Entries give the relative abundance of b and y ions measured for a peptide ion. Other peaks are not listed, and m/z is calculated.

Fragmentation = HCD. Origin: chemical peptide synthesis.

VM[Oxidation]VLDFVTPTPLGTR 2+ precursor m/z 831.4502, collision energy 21
175.119=2 y1
247.111=29 b2
333.188=8 y3
346.180=32 b3
459.264=19 b4
543.325=16 y5
574.291=21 b5
644.373=2 y6
708.398=3 y13(2+)
721.359=27 b6
741.425=87 y7
781.916=3 y14(2+)
820.427=46 b7
842.473=100 y8
921.475=29 b8
941.541=38 y9
1088.610=22 y10
1119.575=5 b10
1203.637=32 y11
1316.721=17 y12
1329.712=3 b12
1415.789=16 y13

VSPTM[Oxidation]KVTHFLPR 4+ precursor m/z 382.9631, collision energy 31
175.119=24 y1
187.108=25 b2
272.172=44 y2
335.195=32 y5(2+)
380.207=2 b7(2+)
385.256=41 y3
385.719=13 y6(2+)
415.897=5 y10(3+)
435.253=10 y7(2+)
448.248=69 y11(3+)
477.259=17 y12(3+)
499.301=34 y8(2+)
532.324=100 y4
572.818=21 y9(2+)
623.342=48 y10(2+)
629.337=5 b11(2+)
660.339=3 b6
669.383=40 y5
671.869=3 y11(2+)
770.431=48 y6
869.499=27 y7
997.594=10 y8

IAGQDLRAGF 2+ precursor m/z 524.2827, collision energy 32
166.086=4 y1
185.128=26 b2
223.108=2 y2
242.150=4 b3
294.145=1 y3
403.711=1 y7(2+)
450.246=8 y4
467.741=1 y9(2+)
485.235=1 b5
563.330=38 y5
678.357=34 y6
754.421=2 b7
806.416=8 y7
863.437=100 y8
882.479=1 b9
934.474=70 y9

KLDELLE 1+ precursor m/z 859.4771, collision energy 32
242.186=11 b2
261.145=16 y2
357.213=47 b3
374.229=4 y3
486.256=37 b4
503.271=4 y4
599.340=100 b5
712.424=79 b6